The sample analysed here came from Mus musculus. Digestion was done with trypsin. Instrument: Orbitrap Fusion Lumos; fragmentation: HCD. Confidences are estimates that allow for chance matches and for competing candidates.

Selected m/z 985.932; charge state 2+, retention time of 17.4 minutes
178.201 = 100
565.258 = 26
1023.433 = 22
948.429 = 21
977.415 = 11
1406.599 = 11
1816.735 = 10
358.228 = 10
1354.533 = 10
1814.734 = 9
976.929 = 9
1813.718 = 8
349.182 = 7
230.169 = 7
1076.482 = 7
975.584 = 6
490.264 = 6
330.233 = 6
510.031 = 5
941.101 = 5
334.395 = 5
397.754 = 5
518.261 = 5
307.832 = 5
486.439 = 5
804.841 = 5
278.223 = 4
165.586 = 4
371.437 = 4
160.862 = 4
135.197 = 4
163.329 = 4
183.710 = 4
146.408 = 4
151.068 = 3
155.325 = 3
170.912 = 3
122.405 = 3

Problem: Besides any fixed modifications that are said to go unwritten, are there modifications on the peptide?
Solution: Yes - a TMT 6/10/11-plex tag on the N-terminus and carbamidomethylation on C2.

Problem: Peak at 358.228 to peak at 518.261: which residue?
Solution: The residue matching the gap of 160.033 is cysteine (C) with carbamidomethylation, residue mass 160.031.

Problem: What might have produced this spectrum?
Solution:
1. (tmt)-QC(cam)VSEDQQSDSESSR | high, 99%

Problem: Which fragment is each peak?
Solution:
349.18  y3+
565.26  y5+
1023.43  y9+
1354.53  y12+
358.23  b1+
518.26  b2+
948.43  b6+
1076.48  b7+
1406.60  b10+
330.23  a1+
490.26  a2+
976.93  precursor-H2O++
977.42  precursor-NH3++
230.17  cleaved tag

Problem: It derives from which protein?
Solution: T-complex protein 11-like protein 2 (Tcp11l2, Q8K1H7), residues 8 to 22.

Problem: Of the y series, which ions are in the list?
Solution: y3, y5, y9 and y12.

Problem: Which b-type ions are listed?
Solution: b1, b2, b6, b7 and b10.

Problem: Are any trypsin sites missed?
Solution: It has none.